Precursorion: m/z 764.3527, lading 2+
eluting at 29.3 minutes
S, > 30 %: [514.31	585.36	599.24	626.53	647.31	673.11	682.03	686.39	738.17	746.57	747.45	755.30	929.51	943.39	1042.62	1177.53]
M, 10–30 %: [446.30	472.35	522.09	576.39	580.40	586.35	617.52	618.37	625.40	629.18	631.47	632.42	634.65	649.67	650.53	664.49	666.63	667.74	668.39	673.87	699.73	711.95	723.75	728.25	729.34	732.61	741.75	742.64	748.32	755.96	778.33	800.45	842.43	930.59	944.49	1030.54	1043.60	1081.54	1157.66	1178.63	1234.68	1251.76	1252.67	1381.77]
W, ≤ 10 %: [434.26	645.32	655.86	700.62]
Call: KVDEITNETM[Oxidation]GQF
Match confidence: 0.99
Modifications: oxidation on M10 | Theoretical neutral mass: 1526.6923 Da | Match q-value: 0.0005 | From protein: Nucleoid-associated protein YaaK (yaaK, P24281) | Termini: one end was not made by the enzyme
Annotation: 472.35 (b4); 585.36 (b5); 586.35 (b5+i); 599.24 (y5); 668.39 (b6-18); 682.03 (b12^2); 686.39 (b6); 728.25 (y6); 755.30 (precursor-18^2); 800.45 (b7); 842.43 (y7); 929.51 (b8); 930.59 (b8+i); 943.39 (y8); 944.49 (y8+i); 1030.54 (b9); 1177.53 (b10); 1178.63 (b10+i); 1234.68 (b11)

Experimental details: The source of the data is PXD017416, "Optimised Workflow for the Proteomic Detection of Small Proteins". This one is from Bacillus subtilis subsp. subtilis str. 168. The sample: strain: 168 trp+; material: cells (intracellular proteins); extract: Lys-C digest; method: LTQ Orbitrap Elite, CID. Fragmentation type: CID. MS2 resolution: low (0.5 m/z tolerance).